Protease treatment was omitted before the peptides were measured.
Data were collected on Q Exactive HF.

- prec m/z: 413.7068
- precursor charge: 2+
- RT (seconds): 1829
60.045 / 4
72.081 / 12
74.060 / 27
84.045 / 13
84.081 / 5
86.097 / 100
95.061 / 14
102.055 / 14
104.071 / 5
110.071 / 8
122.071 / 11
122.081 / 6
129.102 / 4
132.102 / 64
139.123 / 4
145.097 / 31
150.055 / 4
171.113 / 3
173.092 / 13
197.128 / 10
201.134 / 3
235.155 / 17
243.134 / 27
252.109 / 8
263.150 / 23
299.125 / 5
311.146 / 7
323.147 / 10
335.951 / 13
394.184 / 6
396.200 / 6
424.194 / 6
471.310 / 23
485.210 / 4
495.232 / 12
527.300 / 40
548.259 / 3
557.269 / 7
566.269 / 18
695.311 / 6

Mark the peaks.
132.102  y1 +L
173.092  b2 +TA
424.194  b4 +NH
495.232  b5 +A
566.269  b6 +A
695.311  b7 +E
243.134  y2-H2O
548.259  b6-H2O
74.060  a1
145.097  a2
396.200  a4
252.109  int(NH)
323.147  int(ANH)
394.184  int(ANHA)
84.045  Imm-E-H2O
86.097  Imm-L/I
102.055  Imm-E
110.071  Imm-H

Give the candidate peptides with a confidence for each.
TANHAAEL
Posterior probability: 99%